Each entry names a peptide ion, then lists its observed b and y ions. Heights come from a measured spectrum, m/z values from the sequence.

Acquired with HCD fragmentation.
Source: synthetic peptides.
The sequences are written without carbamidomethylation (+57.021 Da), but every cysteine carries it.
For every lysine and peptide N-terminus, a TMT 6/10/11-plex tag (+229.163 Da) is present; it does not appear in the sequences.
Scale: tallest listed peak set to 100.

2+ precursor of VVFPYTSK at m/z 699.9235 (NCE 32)
	329.239;80 = b1
	376.276;26 = y1
	412.739;5 = y5++
	428.307;89 = b2
	463.308;15 = y2
	486.274;4 = y6++
	564.355;18 = y3
	575.375;73 = b3
	727.419;9 = y4
	824.472;100 = y5
	835.492;4 = b5
	936.539;4 = b6
	971.540;40 = y6
	1023.571;2 = b7
	1070.608;30 = y7

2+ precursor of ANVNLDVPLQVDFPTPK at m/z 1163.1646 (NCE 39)
	301.207;14 = b1
	376.276;9 = y1
	415.250;24 = b2
	473.328;98 = y2
	514.319;16 = b3
	574.376;5 = y3
	628.362;26 = b4
	671.429;37 = y4
	741.446;12 = b5
	818.497;23 = y5
	856.473;100 = b6
	933.524;7 = y6
	955.541;36 = b7
	1032.593;3 = y7
	1052.594;2 = b8
	1160.651;2 = y8
	1165.678;4 = b9
	1293.736;3 = b10
	1370.788;9 = y10
	1469.857;1 = y11
	1507.832;3 = b12

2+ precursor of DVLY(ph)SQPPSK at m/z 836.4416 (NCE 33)
	345.197;30 = b1
	376.276;12 = y1
	444.266;27 = b2
	463.308;3 = y2
	557.350;21 = b3
	560.361;16 = y3
	657.413;100 = y4
	785.472;4 = y5
	800.379;15 = b4
	872.504;11 = y6
	887.411;7 = b5
	1015.470;32 = b6
	1112.523;2 = b7
	1115.534;6 = y7
	1228.618;6 = y8
	1327.686;4 = y9

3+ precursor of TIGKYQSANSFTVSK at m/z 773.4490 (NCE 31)
	331.218;24 = b1
	376.276;74 = y1
	429.794;12 = b4++
	444.302;23 = b2
	463.308;77 = y2
	511.326;22 = b5++
	562.376;45 = y3
	575.355;50 = b6++
	618.871;40 = b7++
	654.390;61 = b8++
	663.424;71 = y4
	711.411;80 = b9++
	754.927;74 = b10++
	810.492;27 = y5
	828.461;36 = b11++
	878.985;38 = b12++
	897.524;31 = y6
	928.520;22 = b13++
	938.022;22 = y13++
	972.036;14 = b14++
	994.565;22 = y14++
	1011.567;22 = y7
	1082.604;100 = y8
	1169.636;14 = y9

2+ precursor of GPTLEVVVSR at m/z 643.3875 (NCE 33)
	175.119;75 = y1
	262.151;14 = y2
	287.192;61 = b1
	361.219;11 = y3
	460.288;8 = y4
	485.292;11 = b3
	559.356;52 = y5
	598.376;16 = b4
	688.399;20 = y6
	727.419;100 = b5
	801.483;11 = y7
	826.487;90 = b6
	925.556;79 = b7
	999.583;58 = y9
	1024.624;35 = b8
	1111.656;38 = b9

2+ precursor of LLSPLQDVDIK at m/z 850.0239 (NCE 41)
	343.254;100 = b1
	376.276;43 = y1
	456.338;51 = b2
	489.360;62 = y2
	543.370;40 = b3
	604.387;15 = y3
	640.423;1 = b4
	703.455;13 = y4
	753.507;5 = b5
	818.482;6 = y5
	881.566;3 = b6
	946.541;3 = y6
	996.593;9 = b7
	1059.625;2 = y7
	1095.661;1 = b8
	1156.677;6 = y8
	1210.688;6 = b9
	1243.710;3 = y9
	1356.794;1 = y10

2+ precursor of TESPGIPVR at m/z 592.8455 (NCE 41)
	175.119;81 = y1
	274.187;3 = y2
	331.218;19 = b1
	371.240;32 = y3
	460.260;35 = b2
	484.324;3 = y4
	541.346;4 = y5
	547.292;40 = b3
	638.398;28 = y6
	644.345;3 = b4
	701.367;100 = b5
	725.430;41 = y7
	814.451;44 = b6
	854.473;15 = y8
	911.504;5 = b7

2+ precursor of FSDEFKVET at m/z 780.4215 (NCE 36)
	377.239;34 = b1
	464.271;13 = b2
	579.298;100 = b3
	606.837;53 = b6++
	656.371;36 = b7++
	705.434;26 = y4
	708.340;45 = b4
	720.892;47 = b8++
	852.503;23 = y5
	855.409;33 = b5
	981.545;36 = y6
	1096.572;17 = y7
	1183.604;28 = y8

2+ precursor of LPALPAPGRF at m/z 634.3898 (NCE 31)
	343.254;100 = b1
	379.221;1 = y7++
	440.307;2 = b2
	463.266;2 = y9++
	476.262;4 = y4
	511.344;8 = b3
	547.299;1 = y5
	551.850;12 = b9++
	624.428;24 = b4
	644.352;27 = y6
	721.481;1 = b5
	757.436;3 = y7
	792.518;13 = b6
	828.473;3 = y8
	925.525;97 = y9